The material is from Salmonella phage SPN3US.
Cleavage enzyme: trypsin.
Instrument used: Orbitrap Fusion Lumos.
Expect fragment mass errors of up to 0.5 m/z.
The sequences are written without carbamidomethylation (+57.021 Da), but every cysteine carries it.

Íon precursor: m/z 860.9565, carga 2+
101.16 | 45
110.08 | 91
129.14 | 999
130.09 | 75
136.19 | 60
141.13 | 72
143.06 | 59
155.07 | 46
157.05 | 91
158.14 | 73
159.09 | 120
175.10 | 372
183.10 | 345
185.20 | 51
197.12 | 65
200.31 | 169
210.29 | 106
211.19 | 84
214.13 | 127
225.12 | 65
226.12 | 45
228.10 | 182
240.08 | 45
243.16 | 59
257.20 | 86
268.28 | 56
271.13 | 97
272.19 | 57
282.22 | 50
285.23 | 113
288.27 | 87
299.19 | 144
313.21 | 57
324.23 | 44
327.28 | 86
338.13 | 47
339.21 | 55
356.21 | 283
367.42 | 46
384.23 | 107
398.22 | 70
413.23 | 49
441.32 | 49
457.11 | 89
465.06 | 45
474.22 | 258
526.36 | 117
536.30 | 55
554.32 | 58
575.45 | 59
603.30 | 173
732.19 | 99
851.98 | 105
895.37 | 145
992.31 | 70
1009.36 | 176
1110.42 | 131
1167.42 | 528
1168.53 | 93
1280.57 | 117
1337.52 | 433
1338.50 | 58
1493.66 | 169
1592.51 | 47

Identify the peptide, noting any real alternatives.
1. KVGVGLGTNYEEWLR (99%)

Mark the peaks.
1167.42 y9+ | 1337.52 y11+ | 175.10 y1+ | 356.21 a4+ | 474.22 y3+ | 228.10 b2+ | 1009.36 y7+ | 603.30 y4+ | 1493.66 y13+ | 895.37 y6+ | 1110.42 y8+ | 159.09 imm. W | 526.36 a6+ | 1280.57 y10+ | 285.23 b3+ | 384.23 b4+ | 851.98 prec-H2O++ | 732.19 y5+ | 271.13 y2-NH3+ | 1168.53 y9+ isotope | 157.05 y1-H2O+ | 457.11 y3-NH3+ | 288.27 y2+ | 257.20 a3+ | 992.31 y7-NH3+ | 554.32 b6+ | 1338.50 y11+ isotope | 536.30 b6-H2O+ | 413.23 a5+ | 441.32 b5+ | 101.16 a1+

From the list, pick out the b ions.
b2, b3, b4, b5 and b6.

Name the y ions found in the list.
y1, y2, y3, y4, y5, y6, y7, y8, y9, y10, y11 and y13.